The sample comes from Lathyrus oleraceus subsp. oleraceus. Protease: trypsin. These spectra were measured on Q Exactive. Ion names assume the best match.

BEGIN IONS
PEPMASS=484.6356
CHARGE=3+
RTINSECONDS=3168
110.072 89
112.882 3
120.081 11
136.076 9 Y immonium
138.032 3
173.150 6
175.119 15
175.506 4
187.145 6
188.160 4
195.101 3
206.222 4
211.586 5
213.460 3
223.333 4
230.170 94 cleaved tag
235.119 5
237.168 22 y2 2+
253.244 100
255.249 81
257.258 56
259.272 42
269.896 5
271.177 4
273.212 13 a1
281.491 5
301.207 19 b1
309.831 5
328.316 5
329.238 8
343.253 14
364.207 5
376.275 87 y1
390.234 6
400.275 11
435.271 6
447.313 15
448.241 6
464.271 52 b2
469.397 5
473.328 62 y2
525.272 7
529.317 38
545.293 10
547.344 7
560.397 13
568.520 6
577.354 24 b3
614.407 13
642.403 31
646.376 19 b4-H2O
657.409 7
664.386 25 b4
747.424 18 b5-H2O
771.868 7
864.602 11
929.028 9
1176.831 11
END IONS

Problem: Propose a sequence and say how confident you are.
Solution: [TMT6plex]-AYLSTITPK[TMT6plex] [firm, 99%]

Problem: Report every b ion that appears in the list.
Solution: b1, b2, b3 and b4.